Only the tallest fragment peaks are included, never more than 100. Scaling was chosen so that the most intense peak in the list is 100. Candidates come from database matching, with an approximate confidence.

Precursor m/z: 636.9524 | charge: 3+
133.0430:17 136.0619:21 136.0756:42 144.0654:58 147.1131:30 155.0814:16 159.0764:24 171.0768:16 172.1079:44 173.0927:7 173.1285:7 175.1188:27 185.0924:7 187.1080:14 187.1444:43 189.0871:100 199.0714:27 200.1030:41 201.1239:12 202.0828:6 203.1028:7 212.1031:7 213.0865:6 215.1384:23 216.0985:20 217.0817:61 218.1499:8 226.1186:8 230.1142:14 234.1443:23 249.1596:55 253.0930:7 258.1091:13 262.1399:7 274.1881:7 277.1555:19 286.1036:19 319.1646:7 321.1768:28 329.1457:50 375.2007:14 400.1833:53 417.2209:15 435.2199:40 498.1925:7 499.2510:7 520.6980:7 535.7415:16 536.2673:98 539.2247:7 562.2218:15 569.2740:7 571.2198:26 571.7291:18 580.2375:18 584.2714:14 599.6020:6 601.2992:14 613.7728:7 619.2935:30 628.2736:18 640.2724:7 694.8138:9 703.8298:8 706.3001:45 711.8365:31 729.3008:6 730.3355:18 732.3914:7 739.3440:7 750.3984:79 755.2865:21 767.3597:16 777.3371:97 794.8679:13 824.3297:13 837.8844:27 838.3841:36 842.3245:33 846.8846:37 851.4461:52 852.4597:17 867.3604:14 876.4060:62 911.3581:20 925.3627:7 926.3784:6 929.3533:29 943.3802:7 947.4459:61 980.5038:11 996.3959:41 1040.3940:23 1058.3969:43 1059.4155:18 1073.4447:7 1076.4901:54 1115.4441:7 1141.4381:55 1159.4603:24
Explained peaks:
147.1131 y1
172.1079 internal QA-CO
185.0924 internal TT-H2O
187.1444 internal TL-CO
189.0871 a2
199.0714 b2-H2O
200.1030 internal QA
202.0828 internal NS
203.1028 internal TT
215.1384 internal TL
216.0985 internal SQ
217.0817 b2
234.1443 y2
253.0930 internal HD
286.1036 b3-H2O
319.1646 y6++
321.1768 y3
417.2209 y8-H2O++
435.2199 y4
520.6980 b10-H2O++
536.2673 y5
569.2740 y11-NH3++
571.2198 b11-H2O++
580.2375 b11++
619.2935 y6-H2O
640.2724 b6
694.8138 y13-H2O++
703.8298 y13++
729.3008 b14-NH3++
730.3355 y14-H2O++
732.3914 y7-H2O
739.3440 y14++
750.3984 y7
755.2865 b7
794.8679 y15-NH3++
824.3297 b8-H2O
837.8844 y16-H2O++
838.3841 y16-NH3++
842.3245 b8
846.8846 y16++
851.4461 y8
911.3581 b9-H2O
929.3533 b9
980.5038 y9
1040.3940 b10-H2O
1058.3969 b10
1141.4381 b11-H2O
1159.4603 b11
First choice: DTSQAHDSSETLTTNSSK
Conf.: secure
Modifications: none; Molecular formula: C74H121N23O36; Calculated monoisotopic mass: 1907.8345 Da; Precursor mass error: +0.5 ppm; Cleavages seen: 15 of 17; Source protein: Intraflagellar transport protein 140 (GL50803_0017251, A8BAF1); Position in protein: 1824-1841; Protein's organism: Giardia intestinalis; Precursor neutral mass: 1907.835 Da; Stretches of unproven order: D1-T2, S3-Q4

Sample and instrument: The analysed material came from Giardia lamblia ATCC 50803. Digestion was done with trypsin. Data were collected with HCD fragmentation on Q Exactive Plus.